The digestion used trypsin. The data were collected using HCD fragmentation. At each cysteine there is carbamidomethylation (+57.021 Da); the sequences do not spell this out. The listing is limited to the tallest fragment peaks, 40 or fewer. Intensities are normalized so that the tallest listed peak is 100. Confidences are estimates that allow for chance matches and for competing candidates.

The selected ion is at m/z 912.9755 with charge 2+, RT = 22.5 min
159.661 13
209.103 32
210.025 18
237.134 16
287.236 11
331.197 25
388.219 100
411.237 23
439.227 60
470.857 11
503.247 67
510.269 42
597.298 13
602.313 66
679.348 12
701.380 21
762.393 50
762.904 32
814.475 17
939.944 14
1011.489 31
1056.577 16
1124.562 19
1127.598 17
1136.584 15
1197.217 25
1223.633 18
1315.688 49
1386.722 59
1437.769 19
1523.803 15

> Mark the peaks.
331.197: y3 +PSK, 388.219: y4 +G, 503.247: y5 +D, 602.313: y6 +V, 701.380: y7 +V, 814.475: y8 +L, 1056.577: y10 +NQ, 1127.598: y11 +A, 1315.688: y13 +ST, 1386.722: y14 +A, 1523.803: y15 +H, 762.393: y15^2+, 439.227: b4, 510.269: b5 +A, 597.298: b6 +S, 1011.489: b10, 1124.562: b11 +L, 1223.633: b12 +V, 411.237: a4, 209.103: int HA, 237.134: int VH

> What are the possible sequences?
TTVHASTANQLVVDGPSK
Est. probability: 99%
Other possibilities: none in contention